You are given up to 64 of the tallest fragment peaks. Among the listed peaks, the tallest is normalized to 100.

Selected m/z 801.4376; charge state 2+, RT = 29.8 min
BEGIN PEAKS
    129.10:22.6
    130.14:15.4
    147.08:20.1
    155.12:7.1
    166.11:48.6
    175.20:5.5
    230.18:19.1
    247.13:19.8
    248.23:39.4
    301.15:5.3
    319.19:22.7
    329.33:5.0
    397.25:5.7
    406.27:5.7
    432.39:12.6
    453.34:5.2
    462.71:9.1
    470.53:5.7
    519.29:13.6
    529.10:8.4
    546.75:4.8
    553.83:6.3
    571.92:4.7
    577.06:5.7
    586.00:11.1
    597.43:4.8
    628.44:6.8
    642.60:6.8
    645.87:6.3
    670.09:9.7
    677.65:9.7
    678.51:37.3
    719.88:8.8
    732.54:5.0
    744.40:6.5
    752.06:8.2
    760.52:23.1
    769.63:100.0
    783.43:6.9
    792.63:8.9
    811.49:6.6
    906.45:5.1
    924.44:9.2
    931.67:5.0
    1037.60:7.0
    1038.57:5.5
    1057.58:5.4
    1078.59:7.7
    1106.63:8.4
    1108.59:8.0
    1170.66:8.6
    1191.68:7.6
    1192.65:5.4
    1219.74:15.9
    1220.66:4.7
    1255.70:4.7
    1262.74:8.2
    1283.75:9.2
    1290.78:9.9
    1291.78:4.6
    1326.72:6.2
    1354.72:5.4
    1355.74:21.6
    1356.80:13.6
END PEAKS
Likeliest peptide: VM(ox)PGNRPTTSILATK (confident, 99%)
Modified residues: oxidation on M2
Bonds covered: 8 of 14
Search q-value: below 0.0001
Measured neutral mass: 1600.861 Da
Order taken from the database: P3-R6, P7-S10
Fragment annotation: {"129.10": "y1-H2O+", "147.08": "y1+", "230.18": "y2-H2O+", "247.13": "b2+", "248.23": "y2+", "301.15": "y3-H2O+", "319.19": "y3+", "432.39": "y4+", "586.00": "b11++", "678.51": "y13++", "752.06": "y14++", "792.63": "precursor-H2O++", "931.67": "y9+", "1057.58": "b10+", "1170.66": "b11+", "1255.70": "a12+", "1283.75": "b12+", "1326.72": "a13+", "1354.72": "b13+", "1355.74": "y13+", "1356.80": "y13+ isotope"}

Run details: Origin (species): Mycolicibacterium smegmatis. The protease here was trypsin. Acquisition instrument: Orbitrap Fusion. The fragment scans are low resolution (about ±0.5 m/z).